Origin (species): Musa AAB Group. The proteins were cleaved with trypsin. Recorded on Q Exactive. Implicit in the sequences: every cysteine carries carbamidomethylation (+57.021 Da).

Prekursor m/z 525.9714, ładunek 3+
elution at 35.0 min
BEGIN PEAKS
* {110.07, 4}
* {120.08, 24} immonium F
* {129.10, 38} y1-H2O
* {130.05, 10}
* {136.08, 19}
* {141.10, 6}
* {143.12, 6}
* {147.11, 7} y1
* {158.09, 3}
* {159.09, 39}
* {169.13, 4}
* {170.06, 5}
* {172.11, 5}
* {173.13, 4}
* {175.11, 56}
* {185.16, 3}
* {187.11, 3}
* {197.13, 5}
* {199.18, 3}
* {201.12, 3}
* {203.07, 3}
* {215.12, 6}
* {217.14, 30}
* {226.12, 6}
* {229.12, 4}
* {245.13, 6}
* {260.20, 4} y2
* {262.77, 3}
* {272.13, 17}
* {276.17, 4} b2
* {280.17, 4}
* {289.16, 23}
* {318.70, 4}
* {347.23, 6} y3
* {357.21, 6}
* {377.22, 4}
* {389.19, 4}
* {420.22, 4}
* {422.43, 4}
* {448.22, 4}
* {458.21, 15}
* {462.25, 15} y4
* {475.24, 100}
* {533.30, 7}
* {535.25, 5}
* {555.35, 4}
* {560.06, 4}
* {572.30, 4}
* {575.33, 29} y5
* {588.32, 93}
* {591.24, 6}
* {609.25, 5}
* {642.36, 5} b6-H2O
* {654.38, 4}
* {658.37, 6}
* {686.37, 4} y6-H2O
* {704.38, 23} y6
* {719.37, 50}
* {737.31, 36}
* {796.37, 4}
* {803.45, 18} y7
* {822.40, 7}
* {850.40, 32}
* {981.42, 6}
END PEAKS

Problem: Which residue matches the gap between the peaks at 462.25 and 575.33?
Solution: A residue mass of 113.08, that of leucine or isoleucine (L/I), matches the observed gap of 113.08.

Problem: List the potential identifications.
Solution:
1. FKSIPSIVELDSLK, probability 0.99

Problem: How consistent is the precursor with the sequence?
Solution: The mass error is +0.3 ppm, as the calculated m/z is 525.9713.

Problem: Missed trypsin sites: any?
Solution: Missed after K2; count 1.

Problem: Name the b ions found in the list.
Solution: b2.

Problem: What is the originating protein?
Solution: UTP--glucose-1-phosphate uridylyltransferase (GSMUA_243010.1, A0A8D6ZUD3, Musa acuminata), residues 433 to 446 (other genes whose proteins hold it: 4).